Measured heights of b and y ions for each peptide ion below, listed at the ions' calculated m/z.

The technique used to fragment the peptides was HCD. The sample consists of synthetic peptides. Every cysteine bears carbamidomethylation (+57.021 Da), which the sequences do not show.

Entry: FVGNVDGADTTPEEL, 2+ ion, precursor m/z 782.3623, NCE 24
132.102(4%) = y1
247.144(3%) = b2
261.145(10%) = y2
390.187(2%) = y3
418.208(3%) = b4
487.240(100%) = y4
517.277(7%) = b5
588.288(8%) = y5
632.304(5%) = b6
760.362(8%) = b8
804.362(2%) = y7
875.389(7%) = b9
875.399(7%) = y8
932.421(2%) = y9
976.437(6%) = b10
1077.485(32%) = b11
1303.580(10%) = b13
1432.623(3%) = b14

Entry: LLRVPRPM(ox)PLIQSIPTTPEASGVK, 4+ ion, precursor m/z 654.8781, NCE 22
147.113(1%) = y1
344.187(4%) = y7²⁺
390.235(1%) = y4
394.711(2%) = y8²⁺
397.246(1%) = b10³⁺
434.941(1%) = b11³⁺
461.272(1%) = y5
477.627(9%) = b12³⁺
493.761(97%) = y10²⁺
506.638(16%) = b13³⁺
544.332(1%) = b14³⁺
550.303(2%) = y11²⁺
590.314(1%) = y6
595.366(5%) = b10²⁺
651.908(16%) = b11²⁺
687.367(17%) = y7
715.937(16%) = b12²⁺
759.453(67%) = b13²⁺
788.415(6%) = y8
815.995(100%) = b14²⁺
889.463(4%) = y9
915.045(1%) = b16²⁺
965.569(2%) = b17²⁺
986.515(86%) = y10

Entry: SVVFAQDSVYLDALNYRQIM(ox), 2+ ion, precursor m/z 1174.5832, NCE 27
166.053(7%) = y1
187.108(18%) = b2
279.137(10%) = y2
286.176(44%) = b3
407.196(3%) = y3
433.245(24%) = b4
504.282(24%) = b5
563.297(40%) = y4
632.340(16%) = b6
708.353(3%) = y11²⁺
726.360(40%) = y5
747.367(23%) = b7
834.399(16%) = b8
840.403(78%) = y6
922.946(3%) = y15²⁺
933.468(19%) = b9
953.487(42%) = y7
958.465(6%) = y16²⁺
1024.524(57%) = y8
1031.999(8%) = y17²⁺
1035.518(6%) = b18²⁺
1081.533(3%) = y18²⁺
1096.531(15%) = b10
1139.551(89%) = y9
1209.615(9%) = b11
1252.635(61%) = y10
1324.642(3%) = b12
1395.679(6%) = b13
1415.699(100%) = y11
1514.767(12%) = y12
1601.799(14%) = y13
1716.826(12%) = y14
1844.885(3%) = y15

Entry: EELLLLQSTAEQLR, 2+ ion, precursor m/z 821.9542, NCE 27
175.119(26%) = y1
259.092(32%) = b2
288.203(13%) = y2
372.177(63%) = b3
416.262(10%) = y3
485.261(35%) = b4
545.304(12%) = y4
598.345(27%) = b5
616.341(18%) = y5
717.389(39%) = y6
804.421(86%) = y7
932.480(88%) = y8
1027.567(10%) = b9
1045.564(100%) = y9
1158.648(71%) = y10
1271.732(20%) = y11

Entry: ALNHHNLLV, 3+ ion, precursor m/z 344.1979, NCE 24
118.086(86%) = y1
185.128(10%) = b2
287.148(7%) = b5²⁺
344.170(100%) = b6²⁺
400.712(88%) = b7²⁺
436.230(6%) = b4
457.254(9%) = b8²⁺
573.289(24%) = b5
687.332(26%) = b6
800.416(19%) = b7

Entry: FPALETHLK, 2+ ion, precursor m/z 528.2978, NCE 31
147.113(5%) = y1
245.128(11%) = b2
260.197(4%) = y2
316.166(6%) = b3
370.719(1%) = y6²⁺
397.256(3%) = y3
398.703(2%) = b7²⁺
406.237(2%) = y7²⁺
429.250(2%) = b4
454.764(100%) = y8²⁺
498.303(7%) = y4
558.292(1%) = b5
627.346(13%) = y5
659.340(1%) = b6
740.430(22%) = y6
796.399(3%) = b7
811.467(44%) = y7
908.520(13%) = y8

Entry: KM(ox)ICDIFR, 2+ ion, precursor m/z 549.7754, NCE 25
175.119(20%) = y1
276.138(23%) = b2
322.187(8%) = y2
389.222(10%) = b3
412.210(1%) = y6²⁺
435.271(58%) = y3
485.728(32%) = y7²⁺
549.252(13%) = b4
664.279(33%) = b5
710.329(41%) = y5
777.363(7%) = b6
823.413(92%) = y6
924.432(8%) = b7
970.448(100%) = y7

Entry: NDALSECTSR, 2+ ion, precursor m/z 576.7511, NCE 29
175.119(4%) = y1
230.077(47%) = b2
262.151(2%) = y2
301.114(58%) = b3
326.640(1%) = y5²⁺
363.199(3%) = y3
414.198(5%) = b4
426.698(2%) = y7²⁺
462.216(1%) = y8²⁺
501.230(1%) = b5
519.730(1%) = y9²⁺
523.229(14%) = y4
630.273(1%) = b6
652.272(19%) = y5
739.304(100%) = y6
852.388(49%) = y7
923.425(30%) = y8
1038.452(3%) = y9

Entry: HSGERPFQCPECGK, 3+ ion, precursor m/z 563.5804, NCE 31
147.113(8%) = y1
204.134(15%) = y2
225.098(19%) = b2
247.107(1%) = y4²⁺
284.135(3%) = b5²⁺
295.634(1%) = y5²⁺
364.165(20%) = y3
375.649(1%) = y6²⁺
406.196(1%) = b7²⁺
411.162(1%) = b4
470.225(5%) = b8²⁺
493.208(1%) = y4
550.241(23%) = b9²⁺
561.739(1%) = y9²⁺
567.263(2%) = b5
590.260(15%) = y5
598.767(1%) = b10²⁺
639.790(3%) = y10²⁺
663.288(19%) = b11²⁺
704.311(2%) = y11²⁺
732.822(50%) = y12²⁺
743.304(4%) = b12²⁺
750.291(6%) = y6
771.814(11%) = b13²⁺
776.338(100%) = y13²⁺
811.385(1%) = b7
878.349(1%) = y7
939.443(2%) = b8
1099.474(2%) = b9
1122.471(3%) = y9

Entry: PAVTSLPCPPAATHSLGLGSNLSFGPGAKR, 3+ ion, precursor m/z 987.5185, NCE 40
169.097(100%) = b2
175.119(40%) = y1
268.166(38%) = b3
303.214(4%) = y2
369.213(9%) = b4
456.245(10%) = b5
528.325(6%) = y5
585.347(14%) = y6
732.415(7%) = y7
819.447(12%) = y8
1019.545(6%) = y21²⁺
1068.071(33%) = y22²⁺
1133.606(8%) = y11
1190.628(22%) = y12
1196.613(7%) = y24²⁺
1303.712(5%) = y13
1360.733(19%) = y14
1473.817(11%) = y15
1560.849(14%) = y16
1697.908(6%) = y17

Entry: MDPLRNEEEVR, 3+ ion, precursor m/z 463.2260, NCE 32
175.119(7%) = y1
247.075(7%) = b2
274.187(16%) = y2
403.230(4%) = y3
466.233(4%) = y7²⁺
522.775(16%) = y8²⁺
532.273(3%) = y4
571.302(100%) = y9²⁺
607.280(1%) = b10²⁺
628.815(11%) = y10²⁺
661.315(1%) = y5
775.358(3%) = y6

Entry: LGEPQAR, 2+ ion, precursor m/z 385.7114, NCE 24
171.113(30%) = b2
175.119(11%) = y1
236.137(20%) = y4²⁺
246.156(7%) = y2
300.155(13%) = b3
300.659(1%) = y5²⁺
374.215(3%) = y3
471.267(100%) = y4
525.267(1%) = b5
600.310(16%) = y5
657.331(65%) = y6